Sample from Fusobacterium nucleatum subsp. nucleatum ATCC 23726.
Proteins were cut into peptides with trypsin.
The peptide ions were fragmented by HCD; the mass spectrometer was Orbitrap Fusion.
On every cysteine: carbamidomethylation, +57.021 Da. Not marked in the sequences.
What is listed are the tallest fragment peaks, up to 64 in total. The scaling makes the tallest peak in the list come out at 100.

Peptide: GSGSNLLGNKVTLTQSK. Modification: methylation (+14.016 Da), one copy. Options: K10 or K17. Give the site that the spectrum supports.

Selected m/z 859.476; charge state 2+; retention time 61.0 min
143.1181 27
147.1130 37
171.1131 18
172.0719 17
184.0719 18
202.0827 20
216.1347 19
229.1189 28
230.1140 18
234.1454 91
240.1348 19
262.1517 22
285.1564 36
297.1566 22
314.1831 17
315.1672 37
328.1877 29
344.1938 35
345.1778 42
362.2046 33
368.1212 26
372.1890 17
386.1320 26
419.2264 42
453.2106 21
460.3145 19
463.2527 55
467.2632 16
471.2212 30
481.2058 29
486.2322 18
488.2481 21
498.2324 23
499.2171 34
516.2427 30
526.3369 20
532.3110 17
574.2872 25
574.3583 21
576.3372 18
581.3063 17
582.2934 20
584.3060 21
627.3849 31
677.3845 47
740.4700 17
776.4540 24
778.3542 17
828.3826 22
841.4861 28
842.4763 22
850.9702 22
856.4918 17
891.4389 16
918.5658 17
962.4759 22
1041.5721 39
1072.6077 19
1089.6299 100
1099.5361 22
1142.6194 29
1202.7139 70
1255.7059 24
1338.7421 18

Fits K10, not K17: y2 at 234.1454, y4 at 463.2527 and y6 at 677.3845. The modified site is K10, giving GSGSNLLGNK[Methyl]VTLTQSK.

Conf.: highly likely, 90%
Explained peaks: {"int(LG-CO)": 143.1181, "y1": 147.1130, "int(LG)": 171.1131, "int(GN)": 172.0719, "b3-H2O": 184.0719, "b3": 202.0827, "y2-H2O": 216.1347, "int(TQ)": 230.1140, "y2": 234.1454, "int(LGN)": 285.1564, "int(SNL-H2O)": 297.1566, "int(GNK[Methyl])": 314.1831, "int(SNL)": 315.1672, "y3-H2O": 344.1938, "y3-NH3": 345.1778, "y3": 362.2046, "int(GSNL)": 372.1890, "b5-NH3": 386.1320, "y4": 463.2527, "a6": 488.2481, "b6-H2O": 498.2324, "b6-NH3": 499.2171, "b6": 516.2427, "y5": 576.3372, "y6": 677.3845, "y7": 776.4540, "precursor-NH3++": 850.9702, "y8": 918.5658, "b11": 1041.5721, "y10-NH3": 1072.6077, "y10": 1089.6299, "b12": 1142.6194, "y11": 1202.7139, "b13": 1255.7059, "b14-H2O": 1338.7421}